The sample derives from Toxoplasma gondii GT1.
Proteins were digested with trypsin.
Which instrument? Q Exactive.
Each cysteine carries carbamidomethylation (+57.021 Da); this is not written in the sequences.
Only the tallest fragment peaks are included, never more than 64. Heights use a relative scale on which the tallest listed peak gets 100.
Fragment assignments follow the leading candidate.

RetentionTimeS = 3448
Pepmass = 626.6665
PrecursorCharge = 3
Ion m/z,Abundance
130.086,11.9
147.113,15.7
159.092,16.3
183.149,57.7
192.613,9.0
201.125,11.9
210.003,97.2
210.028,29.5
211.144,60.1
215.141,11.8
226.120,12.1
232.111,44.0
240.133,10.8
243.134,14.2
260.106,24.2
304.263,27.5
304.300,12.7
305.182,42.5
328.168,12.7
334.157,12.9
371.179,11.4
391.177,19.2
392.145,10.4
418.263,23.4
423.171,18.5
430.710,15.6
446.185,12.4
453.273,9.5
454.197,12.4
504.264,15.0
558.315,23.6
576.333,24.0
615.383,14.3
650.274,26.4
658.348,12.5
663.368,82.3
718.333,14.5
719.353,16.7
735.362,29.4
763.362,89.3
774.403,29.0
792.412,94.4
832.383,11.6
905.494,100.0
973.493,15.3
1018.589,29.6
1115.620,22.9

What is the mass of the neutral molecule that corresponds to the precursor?
1876.978 Da; that is (m/z − 1.00728) times 3.

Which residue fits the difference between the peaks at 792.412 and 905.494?
The peaks are 113.082 apart, matching leucine or isoleucine (L/I) with residue mass 113.084.

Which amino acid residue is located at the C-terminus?
Lysine (K)

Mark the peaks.
147.113,y1
305.182,y3
418.263,y4
576.333,y6
663.368,y7
792.412,y8
905.494,y9
1018.589,y10
1115.620,y11
558.315,y11 2+
260.106,b2
446.185,b3
650.274,b5
763.362,b6
973.493,b8
130.086,y1-NH3
201.125,y4-NH3 2+
774.403,y8-H2O
232.111,a2
735.362,a6
183.149,int LP-CO
211.144,int LP
243.134,int LE
334.157,int WF
391.177,int WFG
453.273,int PLLE
504.264,int WFGL
159.092,imm. W

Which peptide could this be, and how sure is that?
CVWFGLPLLESGTLGTK
Posterior probability: 99%
Other candidates: none in contention

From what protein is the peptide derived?
E1 ubiquitin-activating enzyme (TGGT1_290290, S7UQ93), residues 590 to 606.

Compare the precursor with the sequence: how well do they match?
Error +1.0 ppm vs. calculated m/z 626.6658.

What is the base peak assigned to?
The identity of the m/z 905.494 peak is y9: the last 9 residues (LESGTLGTK), charge 1+.

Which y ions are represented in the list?
y1, y3, y4, y6, y7, y8, y9, y10 and y11.